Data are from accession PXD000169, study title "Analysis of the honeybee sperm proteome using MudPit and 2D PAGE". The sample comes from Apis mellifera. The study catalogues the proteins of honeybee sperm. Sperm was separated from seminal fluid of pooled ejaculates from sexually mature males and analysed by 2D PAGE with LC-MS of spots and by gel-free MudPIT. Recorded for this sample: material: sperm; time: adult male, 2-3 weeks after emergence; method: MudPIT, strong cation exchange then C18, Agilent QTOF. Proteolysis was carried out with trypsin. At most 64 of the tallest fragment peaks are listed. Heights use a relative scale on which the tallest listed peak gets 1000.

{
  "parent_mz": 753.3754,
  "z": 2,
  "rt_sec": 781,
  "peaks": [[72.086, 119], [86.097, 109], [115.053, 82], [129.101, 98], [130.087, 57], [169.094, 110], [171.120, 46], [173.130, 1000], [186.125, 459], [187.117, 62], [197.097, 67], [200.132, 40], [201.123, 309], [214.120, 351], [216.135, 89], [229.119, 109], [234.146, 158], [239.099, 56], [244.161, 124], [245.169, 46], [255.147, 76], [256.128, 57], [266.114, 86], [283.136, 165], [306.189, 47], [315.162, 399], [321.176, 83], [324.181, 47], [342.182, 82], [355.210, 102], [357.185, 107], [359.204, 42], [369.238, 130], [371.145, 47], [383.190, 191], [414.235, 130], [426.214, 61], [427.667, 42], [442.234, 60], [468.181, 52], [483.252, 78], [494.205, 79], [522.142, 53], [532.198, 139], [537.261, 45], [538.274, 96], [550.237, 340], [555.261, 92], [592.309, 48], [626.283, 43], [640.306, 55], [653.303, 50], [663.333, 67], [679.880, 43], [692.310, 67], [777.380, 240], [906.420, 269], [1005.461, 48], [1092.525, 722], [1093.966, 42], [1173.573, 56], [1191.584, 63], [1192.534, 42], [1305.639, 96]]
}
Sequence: SINVSVENINDSSK
Estimated probability: 0.99
Mods: none
Chemical formula: C61H104N18O26
Calculated mass: 1504.7369 Da
Precursor error: -0.4 ppm
Intensity explained: 65%
Cleavage: one end was not made by the enzyme
Stretches of unproven order: S1-I2, N10-D11, S13-K14
Identified fragments: 86.097 [Imm-L/I]; 129.101 [y1-H2O+]; 130.087 [y1-NH3+]; 173.130 [a2+]; 186.125 [int(NV-CO)]; 201.123 [b2+]; 214.120 [int(NV)]; 216.135 [y2-H2O+]; 229.119 [int(VE)]; 234.146 [y2+]; 315.162 [b3+]; 321.176 [y3+]; 342.182 [int(NIN)]; 414.235 [b4+]; 483.252 [b5-H2O+]; 550.237 [y5+]; 653.303 [y12++]; 663.333 [y6+]; 777.380 [y7+]; 906.420 [y8+]; 1005.461 [y9+]; 1092.525 [y10+]; 1173.573 [y11-H2O+]; 1191.584 [y11+]; 1305.639 [y12+]